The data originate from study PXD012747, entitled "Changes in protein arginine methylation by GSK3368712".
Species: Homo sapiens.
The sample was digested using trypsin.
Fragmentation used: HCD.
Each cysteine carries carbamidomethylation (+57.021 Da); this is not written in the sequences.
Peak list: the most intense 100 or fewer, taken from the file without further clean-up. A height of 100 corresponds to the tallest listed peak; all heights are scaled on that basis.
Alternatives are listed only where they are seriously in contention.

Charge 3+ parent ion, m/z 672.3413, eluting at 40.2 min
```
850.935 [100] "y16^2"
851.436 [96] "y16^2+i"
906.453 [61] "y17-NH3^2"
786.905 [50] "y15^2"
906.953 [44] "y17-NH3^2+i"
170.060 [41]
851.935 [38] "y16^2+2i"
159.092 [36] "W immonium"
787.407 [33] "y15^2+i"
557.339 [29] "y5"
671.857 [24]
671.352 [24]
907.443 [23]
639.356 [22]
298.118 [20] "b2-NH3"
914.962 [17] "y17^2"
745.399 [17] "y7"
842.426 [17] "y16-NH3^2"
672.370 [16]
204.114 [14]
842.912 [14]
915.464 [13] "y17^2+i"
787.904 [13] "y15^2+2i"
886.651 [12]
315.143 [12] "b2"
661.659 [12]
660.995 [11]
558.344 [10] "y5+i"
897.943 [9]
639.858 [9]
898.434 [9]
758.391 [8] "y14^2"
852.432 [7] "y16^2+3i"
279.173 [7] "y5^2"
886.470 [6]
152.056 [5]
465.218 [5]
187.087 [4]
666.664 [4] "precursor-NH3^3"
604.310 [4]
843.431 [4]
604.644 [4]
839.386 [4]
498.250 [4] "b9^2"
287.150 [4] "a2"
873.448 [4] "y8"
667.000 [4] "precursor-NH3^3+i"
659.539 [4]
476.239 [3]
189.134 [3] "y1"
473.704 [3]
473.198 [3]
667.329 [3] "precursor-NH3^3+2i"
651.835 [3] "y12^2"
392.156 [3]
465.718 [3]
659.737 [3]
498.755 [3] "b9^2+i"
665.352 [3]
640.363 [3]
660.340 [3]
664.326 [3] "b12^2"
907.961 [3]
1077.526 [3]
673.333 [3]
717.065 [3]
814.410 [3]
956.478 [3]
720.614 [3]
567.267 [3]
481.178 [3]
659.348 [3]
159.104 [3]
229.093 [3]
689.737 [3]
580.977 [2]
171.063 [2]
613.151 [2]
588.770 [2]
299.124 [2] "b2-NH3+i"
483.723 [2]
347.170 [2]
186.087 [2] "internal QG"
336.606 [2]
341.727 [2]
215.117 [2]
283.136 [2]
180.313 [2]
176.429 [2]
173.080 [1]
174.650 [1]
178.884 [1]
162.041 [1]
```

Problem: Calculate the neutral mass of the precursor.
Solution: From (m/z − 1.00728) × 3 we get 2014.002 Da.

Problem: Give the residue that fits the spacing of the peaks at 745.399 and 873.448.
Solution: The residue mass of glutamine (Q) is 128.059, which matches the gap of 128.049.

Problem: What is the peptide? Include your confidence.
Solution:
1) WQQGGRPQGFQGMPSAIR[Methyl] (99%)

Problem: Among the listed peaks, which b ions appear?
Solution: b2, b9 and b12.

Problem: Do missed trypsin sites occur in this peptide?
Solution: None were missed.